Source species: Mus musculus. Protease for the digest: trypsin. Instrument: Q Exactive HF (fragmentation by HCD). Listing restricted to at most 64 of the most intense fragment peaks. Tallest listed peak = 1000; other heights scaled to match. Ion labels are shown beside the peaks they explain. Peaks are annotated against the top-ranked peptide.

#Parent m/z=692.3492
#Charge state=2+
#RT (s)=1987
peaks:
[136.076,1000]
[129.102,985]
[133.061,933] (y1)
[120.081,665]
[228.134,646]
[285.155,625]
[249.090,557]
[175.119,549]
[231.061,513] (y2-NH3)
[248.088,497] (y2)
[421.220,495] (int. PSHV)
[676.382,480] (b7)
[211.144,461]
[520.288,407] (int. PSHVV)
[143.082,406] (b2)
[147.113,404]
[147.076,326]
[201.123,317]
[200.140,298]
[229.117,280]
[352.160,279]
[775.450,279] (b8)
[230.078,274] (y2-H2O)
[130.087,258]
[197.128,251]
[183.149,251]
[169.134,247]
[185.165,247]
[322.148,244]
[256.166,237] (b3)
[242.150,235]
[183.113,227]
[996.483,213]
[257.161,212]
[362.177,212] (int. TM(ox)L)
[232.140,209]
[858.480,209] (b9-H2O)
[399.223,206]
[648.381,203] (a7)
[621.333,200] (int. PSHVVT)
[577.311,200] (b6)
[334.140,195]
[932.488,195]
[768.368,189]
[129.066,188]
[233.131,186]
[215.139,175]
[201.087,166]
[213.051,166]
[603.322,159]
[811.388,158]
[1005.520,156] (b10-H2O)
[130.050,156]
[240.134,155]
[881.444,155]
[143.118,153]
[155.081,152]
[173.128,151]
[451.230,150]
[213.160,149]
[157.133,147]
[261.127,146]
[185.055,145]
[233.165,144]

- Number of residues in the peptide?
  The peptide is 13 residues long.

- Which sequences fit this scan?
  {"AALPSHVVTM(ox)LDN": "high, 99%"}

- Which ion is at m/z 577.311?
  The peak at m/z 577.311 belongs to b6, i.e. the first 6 residues (AALPSH), charge 1+.